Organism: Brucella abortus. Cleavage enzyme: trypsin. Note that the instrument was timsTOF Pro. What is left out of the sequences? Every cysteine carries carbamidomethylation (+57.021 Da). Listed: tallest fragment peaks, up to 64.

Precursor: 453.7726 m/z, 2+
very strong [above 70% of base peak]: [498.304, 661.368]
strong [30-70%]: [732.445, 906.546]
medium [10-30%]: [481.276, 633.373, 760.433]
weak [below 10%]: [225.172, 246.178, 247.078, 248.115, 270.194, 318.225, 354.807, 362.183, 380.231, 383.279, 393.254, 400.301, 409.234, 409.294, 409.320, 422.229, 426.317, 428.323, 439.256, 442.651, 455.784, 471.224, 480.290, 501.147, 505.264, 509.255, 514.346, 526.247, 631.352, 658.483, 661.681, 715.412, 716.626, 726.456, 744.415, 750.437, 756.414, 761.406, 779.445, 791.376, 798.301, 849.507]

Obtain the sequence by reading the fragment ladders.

Since the precursor at m/z 453.7726 has charge 2+, its neutral mass is 905.531 Da.

b fragments, read from the N-terminus, starting with one proton (1.007):
b2 270.194: +269.187 = a gap that could be L/I + R
b3 383.279: +113.085 = L/I
b4 498.304: +115.025 = D
b5 661.368: +163.064 = Y
b6 760.433: +99.065 = V
Final b -> MH+ less water: 128.09 = K

Sequence with mass gaps: <gap 269.187>LDYVK. Read L as L or I.

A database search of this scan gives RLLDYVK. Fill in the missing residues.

269.187 = RL (calculated 269.185)
Total: 905.533 Da calculated, 905.531 Da from the precursor.

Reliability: 0.99
Marked peaks: y2 246.178, y6 750.437, b2 270.194, b3 383.279, b4 498.304, b5 661.368, b6 760.433, b4-H2O 480.290, b4-NH3 481.276, a5 633.373, a6 732.445, parent 906.546, int. LLDY 505.264